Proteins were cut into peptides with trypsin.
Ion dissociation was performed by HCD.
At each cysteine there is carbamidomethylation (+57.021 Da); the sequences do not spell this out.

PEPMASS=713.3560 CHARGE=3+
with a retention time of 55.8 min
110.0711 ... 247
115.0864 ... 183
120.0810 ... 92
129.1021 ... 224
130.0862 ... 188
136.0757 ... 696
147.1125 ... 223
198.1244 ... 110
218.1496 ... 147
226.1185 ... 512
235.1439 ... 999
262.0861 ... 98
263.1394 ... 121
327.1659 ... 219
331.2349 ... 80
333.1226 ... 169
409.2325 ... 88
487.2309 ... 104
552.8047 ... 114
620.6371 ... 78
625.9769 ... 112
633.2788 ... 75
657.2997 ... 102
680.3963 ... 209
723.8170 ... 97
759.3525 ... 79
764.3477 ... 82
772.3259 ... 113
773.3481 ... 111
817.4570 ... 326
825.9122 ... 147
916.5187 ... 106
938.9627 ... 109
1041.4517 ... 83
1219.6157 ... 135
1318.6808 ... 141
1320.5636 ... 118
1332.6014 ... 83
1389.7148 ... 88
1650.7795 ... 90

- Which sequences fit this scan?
  YVPQTCAVN(+0.98)STVHSYVLAK (very strong)

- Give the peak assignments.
  imm(H)	110.0711
y1-H2O	129.1021
y1-NH3	130.0862
imm(Y)	136.0757
y1	147.1125
internal PQ-CO	198.1244
y2	218.1496
internal PQ	226.1185
a2	235.1439
internal TC	262.0861
b2	263.1394
internal PQT	327.1659
y3	331.2349
internal TCA	333.1226
y7^2	409.2325
internal VHSY	487.2309
y10^2	552.8047
y17^3	625.9769
internal PQTCAV	657.2997
y6	680.3963
b14-H2O^2	764.3477
b14^2	773.3481
y7	817.4570
y15^2	825.9122
y8	916.5187
y11	1219.6157
y12	1318.6808
y13	1389.7148